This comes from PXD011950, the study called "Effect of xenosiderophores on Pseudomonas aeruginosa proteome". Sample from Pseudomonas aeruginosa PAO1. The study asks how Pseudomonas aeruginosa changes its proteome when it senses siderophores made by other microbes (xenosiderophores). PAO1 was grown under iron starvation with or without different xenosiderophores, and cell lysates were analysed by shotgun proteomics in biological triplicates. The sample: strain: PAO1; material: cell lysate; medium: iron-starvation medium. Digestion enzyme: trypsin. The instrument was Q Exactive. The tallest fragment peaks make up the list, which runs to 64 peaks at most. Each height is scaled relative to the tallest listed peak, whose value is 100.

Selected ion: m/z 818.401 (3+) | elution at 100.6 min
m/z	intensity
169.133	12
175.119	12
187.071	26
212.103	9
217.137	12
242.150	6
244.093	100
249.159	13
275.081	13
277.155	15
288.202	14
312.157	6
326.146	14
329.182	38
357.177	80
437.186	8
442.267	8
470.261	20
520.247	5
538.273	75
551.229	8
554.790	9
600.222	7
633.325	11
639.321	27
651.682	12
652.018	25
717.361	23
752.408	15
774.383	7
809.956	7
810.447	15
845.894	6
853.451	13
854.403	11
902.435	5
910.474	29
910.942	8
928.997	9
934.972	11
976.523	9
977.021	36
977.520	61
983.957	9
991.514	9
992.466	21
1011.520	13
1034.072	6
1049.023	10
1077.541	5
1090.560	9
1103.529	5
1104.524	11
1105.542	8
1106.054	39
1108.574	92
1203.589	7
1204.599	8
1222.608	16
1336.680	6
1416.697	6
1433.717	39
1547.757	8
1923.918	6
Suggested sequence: DAGLIYIC(+57.02)NPNNPTGTLTPHER
Estimated probability: 0.99
Could also be: none close
Modified residues: carbamidomethylation on C8; Chemical formula: C105H165N31O35S; Monoisotopic mass: 2452.1805 Da; Species: Pseudomonas aeruginosa; Stretches of unproven order: D1-A2, P10-N11, P19-E21
Fragment matches:
175.119 y1
187.071 b2
212.103 internal NP
242.150 internal AGL
244.093 b3
249.159 internal IY-CO
275.081 internal C(+57.02)N
277.155 internal IY
326.146 internal NPN
329.182 a4
357.177 b4
437.186 internal YIC(+57.02)
442.267 a5
470.261 b5
538.273 y4
551.229 internal YIC(+57.02)N
554.790 y10^2
633.325 b6
639.321 y5
717.361 y13^2
752.408 y6
774.383 y14^2
853.451 y7
854.403 y15^2
910.474 y8
910.942 y16^2
983.957 y17-NH3^2
992.466 y17^2
1011.520 y9
1090.560 y10-H2O
1108.574 y10
1204.599 y11-H2O
1222.608 y11
1416.697 y13-NH3
1433.717 y13
1547.757 y14